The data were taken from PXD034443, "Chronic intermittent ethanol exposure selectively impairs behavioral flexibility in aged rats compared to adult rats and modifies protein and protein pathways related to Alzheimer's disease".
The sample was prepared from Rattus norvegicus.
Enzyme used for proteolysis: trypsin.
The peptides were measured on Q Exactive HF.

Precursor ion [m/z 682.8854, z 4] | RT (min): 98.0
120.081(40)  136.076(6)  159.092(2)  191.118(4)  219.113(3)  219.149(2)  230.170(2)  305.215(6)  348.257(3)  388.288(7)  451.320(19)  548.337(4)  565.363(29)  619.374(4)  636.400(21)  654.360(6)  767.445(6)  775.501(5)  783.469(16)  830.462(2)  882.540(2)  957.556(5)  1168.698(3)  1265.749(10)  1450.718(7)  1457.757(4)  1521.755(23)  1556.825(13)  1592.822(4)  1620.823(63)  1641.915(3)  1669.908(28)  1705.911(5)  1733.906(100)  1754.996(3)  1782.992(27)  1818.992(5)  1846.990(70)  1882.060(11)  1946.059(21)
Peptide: (tmtpro)-M(ox)LQEDELRDAVLLVFANK(tmtpro) (99%)
Modifications: a TMTpro tag on the N-terminus, oxidation on M1 and a TMTpro tag on K18; Elemental formula: C109[13C]14H204N26[15N]4O36S; Mass error: -0.1 ppm; Share of listed intensity explained: 89%; Backbone bonds with an ion: 9 of 17; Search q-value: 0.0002; Taxon: Rattus norvegicus
Assignments:
120.081(40) [immonium F]  136.076(6) [?]  159.092(2) [?]  191.118(4) [int(FA-CO)]  219.113(3) [int(FA)]  219.149(2) [?]  230.170(2) [?]  305.215(6) [whole tag]  348.257(3) [?]  388.288(7) [?]  451.320(19) [y1]  548.337(4) [y2-NH3]  565.363(29) [y2]  619.374(4) [y3-NH3]  636.400(21) [y3]  654.360(6) [?]  767.445(6) [?]  775.501(5) [?]  783.469(16) [y4]  830.462(2) [?]  882.540(2) [y5]  957.556(5) [?]  1168.698(3) [?]  1265.749(10) [?]  1450.718(7) [b9]  1457.757(4) [b10-CH4SO]  1521.755(23) [b10]  1556.825(13) [b11-CH4SO]  1592.822(4) [a11]  1620.823(63) [b11]  1641.915(3) [?]  1669.908(28) [b12-CH4SO]  1705.911(5) [a12]  1733.906(100) [b12]  1754.996(3) [?]  1782.992(27) [b13-CH4SO]  1818.992(5) [a13]  1846.990(70) [b13]  1882.060(11) [b14-CH4SO]  1946.059(21) [b14]